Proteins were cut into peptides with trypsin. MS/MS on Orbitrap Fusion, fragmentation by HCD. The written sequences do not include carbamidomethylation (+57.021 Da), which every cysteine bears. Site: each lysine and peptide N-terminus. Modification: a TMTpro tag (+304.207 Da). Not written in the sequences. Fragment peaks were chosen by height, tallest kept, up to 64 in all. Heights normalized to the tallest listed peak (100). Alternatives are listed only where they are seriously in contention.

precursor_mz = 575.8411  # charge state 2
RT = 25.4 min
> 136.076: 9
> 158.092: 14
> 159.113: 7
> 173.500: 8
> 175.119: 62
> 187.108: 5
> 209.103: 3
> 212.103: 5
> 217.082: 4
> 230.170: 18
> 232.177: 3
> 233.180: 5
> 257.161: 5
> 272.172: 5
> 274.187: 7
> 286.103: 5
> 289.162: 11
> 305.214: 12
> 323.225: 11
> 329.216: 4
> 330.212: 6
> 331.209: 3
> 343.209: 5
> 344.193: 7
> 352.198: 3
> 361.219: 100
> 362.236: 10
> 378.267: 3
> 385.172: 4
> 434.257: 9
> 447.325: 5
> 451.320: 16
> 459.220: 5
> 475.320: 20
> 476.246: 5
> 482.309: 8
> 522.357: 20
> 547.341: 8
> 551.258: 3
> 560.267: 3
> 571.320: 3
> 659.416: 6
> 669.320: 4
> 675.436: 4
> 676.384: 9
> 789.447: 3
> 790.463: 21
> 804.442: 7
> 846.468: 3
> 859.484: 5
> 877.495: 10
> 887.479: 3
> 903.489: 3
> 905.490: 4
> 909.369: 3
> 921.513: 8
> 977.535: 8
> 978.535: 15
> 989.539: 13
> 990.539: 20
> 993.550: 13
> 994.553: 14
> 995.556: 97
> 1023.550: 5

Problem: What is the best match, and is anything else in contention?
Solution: GIVTDSVR - firm

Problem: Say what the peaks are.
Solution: 158.092 [y1-NH3], 175.119 [y1], 257.161 [y2-NH3], 274.187 [y2], 305.214 [cleaved tag], 343.209 [y3-H2O], 344.193 [y3-NH3], 361.219 [y3], 362.236 [b1], 447.325 [a2], 459.220 [y4-NH3], 475.320 [b2], 476.246 [y4], 560.267 [y5-NH3], 675.436 [b4], 789.447 [y7], 790.463 [b5], 859.484 [b6-H2O], 877.495 [b6]

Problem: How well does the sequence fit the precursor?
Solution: From the calculated m/z, 575.8412, an error of -0.2 ppm follows.

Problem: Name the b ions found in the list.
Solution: b1, b2, b4, b5 and b6.